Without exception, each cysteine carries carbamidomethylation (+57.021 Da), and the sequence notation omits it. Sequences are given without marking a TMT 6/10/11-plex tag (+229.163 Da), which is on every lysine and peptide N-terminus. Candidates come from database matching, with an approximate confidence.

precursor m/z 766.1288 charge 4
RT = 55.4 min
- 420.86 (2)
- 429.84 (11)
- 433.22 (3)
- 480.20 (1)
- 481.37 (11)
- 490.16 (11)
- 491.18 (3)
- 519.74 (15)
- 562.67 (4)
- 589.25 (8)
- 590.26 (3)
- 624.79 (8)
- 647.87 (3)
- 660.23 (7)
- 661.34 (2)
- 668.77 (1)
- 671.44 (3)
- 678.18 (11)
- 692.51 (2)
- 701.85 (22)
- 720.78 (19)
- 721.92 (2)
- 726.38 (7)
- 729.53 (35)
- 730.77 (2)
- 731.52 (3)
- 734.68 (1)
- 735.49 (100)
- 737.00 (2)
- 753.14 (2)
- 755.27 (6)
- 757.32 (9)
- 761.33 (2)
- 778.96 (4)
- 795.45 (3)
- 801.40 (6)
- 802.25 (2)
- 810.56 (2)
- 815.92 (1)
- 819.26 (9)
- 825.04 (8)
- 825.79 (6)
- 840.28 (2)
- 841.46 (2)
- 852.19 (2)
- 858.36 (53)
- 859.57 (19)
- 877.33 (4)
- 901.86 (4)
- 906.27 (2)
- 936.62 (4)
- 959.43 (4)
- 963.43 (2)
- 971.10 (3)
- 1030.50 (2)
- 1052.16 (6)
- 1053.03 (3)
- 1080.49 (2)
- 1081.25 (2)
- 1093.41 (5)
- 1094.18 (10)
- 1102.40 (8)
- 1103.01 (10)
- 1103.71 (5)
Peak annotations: {"y5": 433.22, "y6": 490.16, "y7": 589.25, "y10": 858.36, "y10²⁺": 429.84, "y11": 959.43, "y12": 1030.50, "b12²⁺": 936.62, "b13³⁺": 678.18, "b14²⁺": 1052.16, "b14³⁺": 701.85, "b15³⁺": 735.49, "b18³⁺": 825.04, "b15-H2O³⁺": 729.53, "b15²⁺ or y20-H2O²⁺": 1102.40, "y6 isotope": 491.18, "y7 isotope": 590.26}
Call: EVRPEKEDDEGECATPTAVGSGGGR (confidence 99%)
Mods: only the fixed ones | Calculated monoisotopic mass: 3060.4824 Da | Cleavages seen: 7 of 24 | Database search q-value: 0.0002 | Source protein: Transmembrane protein (PAPYR_4531, A0ABQ8UP43) | Residues whose order the peaks leave open: E1-E12, P16-A18, S21-R25

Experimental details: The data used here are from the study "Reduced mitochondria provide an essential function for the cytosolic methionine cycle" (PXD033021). Sampled organism(s): Paratrimastix pyriformis. Sample details: material: cells; tmt channels: differential centrifugation subcellular fractions (LOPIT). Proteolytic enzyme: trypsin. Spectra were recorded on Orbitrap Fusion using CID fragmentation. Low-resolution MS/MS; allow 0.5 m/z on fragment masses.